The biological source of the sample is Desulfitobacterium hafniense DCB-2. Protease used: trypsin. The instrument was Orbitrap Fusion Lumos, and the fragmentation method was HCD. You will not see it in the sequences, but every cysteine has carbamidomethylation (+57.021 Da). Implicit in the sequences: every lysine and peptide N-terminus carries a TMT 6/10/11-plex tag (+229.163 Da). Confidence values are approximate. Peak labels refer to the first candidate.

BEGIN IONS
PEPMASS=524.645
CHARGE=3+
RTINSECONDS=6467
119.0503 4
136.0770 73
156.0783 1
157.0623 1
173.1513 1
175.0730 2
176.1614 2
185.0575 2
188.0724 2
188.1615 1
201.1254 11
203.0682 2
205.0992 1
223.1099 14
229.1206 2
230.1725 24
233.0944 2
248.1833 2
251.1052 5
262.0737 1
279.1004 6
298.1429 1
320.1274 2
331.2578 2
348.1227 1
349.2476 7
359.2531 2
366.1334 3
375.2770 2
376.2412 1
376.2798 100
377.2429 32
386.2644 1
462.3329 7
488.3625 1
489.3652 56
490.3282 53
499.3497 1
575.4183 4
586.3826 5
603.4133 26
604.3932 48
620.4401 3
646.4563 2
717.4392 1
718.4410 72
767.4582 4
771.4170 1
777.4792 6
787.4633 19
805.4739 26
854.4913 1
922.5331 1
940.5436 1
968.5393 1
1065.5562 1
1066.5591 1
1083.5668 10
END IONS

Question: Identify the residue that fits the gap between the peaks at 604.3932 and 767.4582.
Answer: Observed 163.0650, residue mass 163.0633, matched to tyrosine (Y).

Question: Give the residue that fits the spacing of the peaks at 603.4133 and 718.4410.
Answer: The step is 115.0277; aspartate (D) has residue mass 115.0269 and matches it.

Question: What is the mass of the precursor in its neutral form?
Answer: It is 1570.913 Da, since (m/z − 1.00728) × 3 gives that value.

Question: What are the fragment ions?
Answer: 136.0770 (immonium Y) | 175.0730 (int DS-CO) | 185.0575 (int DS-H2O) | 201.1254 (int LD-CO) | 203.0682 (int DS) | 223.1099 (int SY-CO) | 229.1206 (int LD) | 230.1725 (tag ion) | 233.0944 (int SY-H2O) | 251.1052 (int SY) | 279.1004 (int YD) | 348.1227 (int DSY-H2O) | 349.2476 (a1) | 359.2531 (y1-NH3) | 366.1334 (int DSY) | 376.2798 (y1) | 377.2429 (b1) | 462.3329 (a2) | 489.3652 (y2) | 490.3282 (b2) | 575.4183 (a3) | 586.3826 (y3-H2O) | 603.4133 (b3) | 604.3932 (y3) | 718.4410 (b4) | 767.4582 (y4) | 777.4792 (a5) | 787.4633 (b5-H2O) | 805.4739 (b5) | 854.4913 (y5) | 940.5436 (a6) | 968.5393 (b6) | 1065.5562 (b7-H2O) | 1066.5591 (b7-H2O 13C) | 1083.5668 (b7)

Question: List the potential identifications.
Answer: {"FLLDSYDIK": "99%"}

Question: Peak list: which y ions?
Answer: y1, y2, y3, y4 and y5.

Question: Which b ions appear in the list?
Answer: b1, b2, b3, b4, b5, b6 and b7.